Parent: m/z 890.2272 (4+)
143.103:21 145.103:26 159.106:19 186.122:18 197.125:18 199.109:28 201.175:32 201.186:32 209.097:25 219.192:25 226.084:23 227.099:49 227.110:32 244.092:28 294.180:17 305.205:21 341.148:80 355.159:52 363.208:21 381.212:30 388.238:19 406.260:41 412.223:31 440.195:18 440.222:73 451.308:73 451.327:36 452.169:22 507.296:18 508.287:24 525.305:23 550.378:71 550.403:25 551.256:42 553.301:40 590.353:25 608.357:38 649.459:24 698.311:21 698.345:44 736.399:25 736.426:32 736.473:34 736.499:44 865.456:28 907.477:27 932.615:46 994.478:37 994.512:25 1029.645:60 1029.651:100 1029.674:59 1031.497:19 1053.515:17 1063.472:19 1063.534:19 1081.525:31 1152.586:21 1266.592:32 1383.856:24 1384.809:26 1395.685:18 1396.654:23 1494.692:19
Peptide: [+304.2054]-TTTQEESANEVQPENVLPEQPPVSVVK[+304.2054] (99%)
PTMs: an iTRAQ 8-plex tag on the N-terminus and an iTRAQ 8-plex tag on K27
Theoretical neutral mass: 3556.8722 Da
Error: +2.1 ppm
Explained intensity: 37%
Protein: Protein SGT1 homolog (Ahy_B05g073887, A0A444YXB6)
Species: Arachis hypogaea
Peak assignments:
y1	451.327
y2	550.378
y3	649.459
y4	736.499
y6	932.615
y7	1029.651
b1	406.260
b3	608.357
b4	736.426
b5	865.456
b6	994.512
b7	1081.525
b8	1152.586
b9	1266.592
b3-H2O	590.353
b7-H2O	1063.534
int PPV	294.180
int PEN	341.148
int PPVS	381.212
int PENVL	553.301

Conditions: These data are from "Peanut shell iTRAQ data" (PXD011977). Origin (species): Arachis hypogaea. The sample: run type: fraction series; material: shell; extract: high-pH reversed-phase peptide fraction; itraq channels: mixed treatment conditions. The protease here was trypsin. The measurements were made on TripleTOF 5600.